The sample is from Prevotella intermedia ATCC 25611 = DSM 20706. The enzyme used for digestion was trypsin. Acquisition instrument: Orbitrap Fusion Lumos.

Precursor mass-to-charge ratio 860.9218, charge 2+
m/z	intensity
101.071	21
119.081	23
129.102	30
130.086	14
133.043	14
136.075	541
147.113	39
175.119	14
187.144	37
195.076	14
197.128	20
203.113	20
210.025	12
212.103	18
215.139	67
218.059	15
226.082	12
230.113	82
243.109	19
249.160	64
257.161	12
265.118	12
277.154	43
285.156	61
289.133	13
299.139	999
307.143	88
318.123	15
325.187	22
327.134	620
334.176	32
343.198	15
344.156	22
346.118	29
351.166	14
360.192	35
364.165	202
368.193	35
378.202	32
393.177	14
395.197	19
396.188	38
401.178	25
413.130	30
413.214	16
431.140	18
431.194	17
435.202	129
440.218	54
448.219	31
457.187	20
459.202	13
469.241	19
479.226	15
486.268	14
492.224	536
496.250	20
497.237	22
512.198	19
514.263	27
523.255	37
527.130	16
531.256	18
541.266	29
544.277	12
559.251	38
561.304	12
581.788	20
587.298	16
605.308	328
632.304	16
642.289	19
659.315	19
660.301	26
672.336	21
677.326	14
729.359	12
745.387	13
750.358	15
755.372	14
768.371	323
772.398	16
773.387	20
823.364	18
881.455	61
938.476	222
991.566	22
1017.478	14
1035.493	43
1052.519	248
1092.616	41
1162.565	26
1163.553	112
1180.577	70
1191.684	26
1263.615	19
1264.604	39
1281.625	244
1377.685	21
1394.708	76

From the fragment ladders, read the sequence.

The precursor ion (m/z 860.9218, charge 2+) has a neutral mass of 1719.829 Da.

y ions, from the C-terminus, starting at water plus a proton (19.018):
y1 147.113: +128.095 = K
y2 307.143: +160.030 = C(+57.02)
y3 364.165: +57.022 = G
y4 435.202: +71.037 = A
y5 492.224: +57.022 = G
y6 605.308: +113.084 = L/I
y7 768.371: +163.063 = Y
y8 881.455: +113.084 = L/I
y9 938.476: +57.021 = G
y10 1052.519: +114.043 = N
y11 1180.577: +128.058 = Q
y12 1281.625: +101.048 = T
y13 1394.708: +113.083 = L/I
From the last y ion up to MH+: 326.13 = perhaps Y + Y

The b ladder begins at 1.007 (a proton) and is read from the N-terminus:
b2 327.134: +326.127 = perhaps Y + Y
b3 440.218: +113.084 = L/I
b4 541.266: +101.048 = T

So far the sequence reads [326.127 Da]LTQNGLYLGAGC(cam)K, with masses in place of the unread parts. Any L could be I.

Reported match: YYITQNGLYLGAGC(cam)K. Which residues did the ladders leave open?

Gap 326.127 -> YY (326.127)
Peptide mass: 1719.829 Da (calculated).

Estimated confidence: very high, 99%
Interpreted peaks:
299.139: a2
327.134: b2
136.075: immonium Y
492.224: y5
605.308: y6
768.371: y7
1052.519: y10
1281.625: y12
938.476: y9
364.165: y3
435.202: y4
1163.553: y11-NH3
307.143: y2
230.113: internal TQ
1394.708: y13
1180.577: y11
215.139: internal IT
249.160: internal YI-CO
285.156: internal NGL
881.455: y8
440.218: b3
277.154: internal YI
1035.493: y10-NH3
147.113: y1
1264.604: y12-NH3
523.255: b4-H2O
187.144: internal IT-CO
360.192: internal YIT-H2O
334.176: internal GLY
378.202: internal YIT
448.219: internal NGLY
129.102: y1-H2O
541.266: b4
346.118: internal GAGC(cam)
401.178: internal TQNG
325.187: internal ITQ-H2O
344.156: internal TQN
101.071: immonium Q
1377.685: y13-NH3
197.128: internal IT-H2O
243.109: internal QN
1263.615: y12-H2O
212.103: internal TQ-H2O
823.364: b7-NH3
413.214: internal QNGL
343.198: internal ITQ
218.059: internal GC(cam)
133.043: immonium C(cam)
130.086: y1-NH3
289.133: y2-H2O